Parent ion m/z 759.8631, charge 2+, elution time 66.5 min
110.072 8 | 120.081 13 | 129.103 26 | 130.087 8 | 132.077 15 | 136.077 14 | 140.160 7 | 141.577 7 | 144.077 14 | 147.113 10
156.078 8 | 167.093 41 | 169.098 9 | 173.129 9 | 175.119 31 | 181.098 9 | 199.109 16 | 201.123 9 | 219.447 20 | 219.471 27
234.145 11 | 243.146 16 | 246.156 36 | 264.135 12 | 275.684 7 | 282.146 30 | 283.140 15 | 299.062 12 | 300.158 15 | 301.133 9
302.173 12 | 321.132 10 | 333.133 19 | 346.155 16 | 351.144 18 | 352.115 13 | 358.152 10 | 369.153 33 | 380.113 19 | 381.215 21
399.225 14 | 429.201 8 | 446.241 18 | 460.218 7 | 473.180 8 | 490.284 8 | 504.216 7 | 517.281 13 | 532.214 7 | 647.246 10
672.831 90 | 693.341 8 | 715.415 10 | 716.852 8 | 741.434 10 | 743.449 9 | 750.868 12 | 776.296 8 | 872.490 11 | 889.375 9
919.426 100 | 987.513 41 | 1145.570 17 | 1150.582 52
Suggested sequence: SSH(cam)YDELLAAEAR 0.75
Measured neutral mass: 1517.712 Da
Ion assignments: 110.072: imm. H; 136.077: imm. Y; 175.119: y1; 246.156: y2; 351.144: b3-H2O; 369.153: b3; 429.201: y4-NH3; 446.241: y4; 473.180: H(cam)YD internal; 517.281: y5; 532.214: b4; 647.246: b5; 672.831: y11^2+; 743.449: y7; 750.868: precursor-H2O^2+; 776.296: b6; 872.490: y8; 889.375: b7; 987.513: y9; 1150.582: y10

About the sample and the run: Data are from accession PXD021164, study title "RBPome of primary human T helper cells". Sample origin: Homo sapiens. The sample: material: CD4+ T helper cells (TH0 culture); treatment: UV crosslinking; extract: oligo-dT RNA interactome capture eluate, RNase treated. Proteins were subjected to digestion with trypsin. Data were collected with HCD fragmentation on Q Exactive HF.